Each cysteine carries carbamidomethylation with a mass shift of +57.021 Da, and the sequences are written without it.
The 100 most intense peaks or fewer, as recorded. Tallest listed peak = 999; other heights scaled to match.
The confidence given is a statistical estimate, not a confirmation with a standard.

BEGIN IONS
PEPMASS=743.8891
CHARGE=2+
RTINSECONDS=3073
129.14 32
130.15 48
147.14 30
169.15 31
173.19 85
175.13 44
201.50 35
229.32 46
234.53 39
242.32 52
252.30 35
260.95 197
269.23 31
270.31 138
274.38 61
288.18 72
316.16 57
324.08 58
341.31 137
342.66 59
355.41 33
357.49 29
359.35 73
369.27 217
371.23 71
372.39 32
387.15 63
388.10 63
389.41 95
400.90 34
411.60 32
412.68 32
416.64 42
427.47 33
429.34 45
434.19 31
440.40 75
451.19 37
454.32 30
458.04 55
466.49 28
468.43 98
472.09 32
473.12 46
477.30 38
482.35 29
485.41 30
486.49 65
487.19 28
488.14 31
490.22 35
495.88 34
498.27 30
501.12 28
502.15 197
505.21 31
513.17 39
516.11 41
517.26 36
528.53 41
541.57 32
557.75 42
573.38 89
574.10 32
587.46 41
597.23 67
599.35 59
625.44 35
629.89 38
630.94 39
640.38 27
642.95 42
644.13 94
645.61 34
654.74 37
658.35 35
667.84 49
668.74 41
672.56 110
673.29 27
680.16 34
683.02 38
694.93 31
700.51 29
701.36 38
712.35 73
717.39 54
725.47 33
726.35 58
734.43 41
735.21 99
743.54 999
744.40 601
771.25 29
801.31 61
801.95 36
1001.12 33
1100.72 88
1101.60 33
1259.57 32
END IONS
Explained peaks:
  147.14 y1
  260.95 y2
  389.41 y3
  502.15 y4
  573.38 y5
  672.56 y6
  801.31 y7
  1100.72 y10
  288.18 b3
  387.15 b4
  486.49 b5
  129.14 y1-H2O
  130.15 y1-NH3
  371.23 y3-H2O
  169.15 b2-H2O
  369.27 b4-H2O
  468.43 b5-H2O
  597.23 b6-H2O
  735.21 parent-H2O++
  1101.60 y10 M+1
Peptide candidates:
1. EGTVVEAEVALQNK	0.99
Modifications: none; Molecular formula: C63H107N17O24; Precursor mass error: -2.6 ppm; Explained intensity: 26%; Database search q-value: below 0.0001; From protein: Nucleoredoxin-like protein 2 (Nxnl2, Q9D531); Position in protein: 14-27; Measured neutral mass: 1485.764 Da; Residues the ladder does not order: E1-T3, E6-A7

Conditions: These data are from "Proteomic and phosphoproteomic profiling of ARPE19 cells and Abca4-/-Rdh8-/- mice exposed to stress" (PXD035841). The study covers Homo sapiens and Mus musculus. Conditions of this sample: genotype: Abca4-/-Rdh8-/- double knockout; material: retina. Proteolysis: trypsin. Fragmentation: HCD; instrument: Orbitrap Fusion Lumos. The fragment scans are low resolution (about ±0.5 m/z).